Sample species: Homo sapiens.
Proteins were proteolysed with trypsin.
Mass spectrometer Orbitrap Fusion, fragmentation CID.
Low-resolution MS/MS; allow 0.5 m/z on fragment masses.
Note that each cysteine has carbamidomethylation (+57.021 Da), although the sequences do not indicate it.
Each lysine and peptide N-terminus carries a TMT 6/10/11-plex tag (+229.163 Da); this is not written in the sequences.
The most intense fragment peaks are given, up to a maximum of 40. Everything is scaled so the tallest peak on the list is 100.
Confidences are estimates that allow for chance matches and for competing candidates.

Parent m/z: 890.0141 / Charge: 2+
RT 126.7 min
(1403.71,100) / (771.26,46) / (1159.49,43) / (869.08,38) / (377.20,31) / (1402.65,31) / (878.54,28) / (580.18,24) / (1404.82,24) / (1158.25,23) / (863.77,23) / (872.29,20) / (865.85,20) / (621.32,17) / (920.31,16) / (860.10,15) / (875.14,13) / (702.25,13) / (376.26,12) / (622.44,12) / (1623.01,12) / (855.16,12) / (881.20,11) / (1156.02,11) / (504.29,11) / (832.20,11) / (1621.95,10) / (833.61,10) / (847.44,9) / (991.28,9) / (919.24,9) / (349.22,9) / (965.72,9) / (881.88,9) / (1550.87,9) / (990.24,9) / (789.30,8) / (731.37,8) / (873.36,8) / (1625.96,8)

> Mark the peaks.
349.22: a1
376.26: y1
377.20: b1
504.29: y2
621.32: b3
731.37: y4
771.26: b5-H2O
789.30: b5
881.20: prec-H2O++
1402.65: y11
1403.71: b11
1404.82: b11 isotope

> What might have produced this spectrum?
FPFPAASTNLQK (very high)

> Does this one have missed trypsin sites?
No missed sites.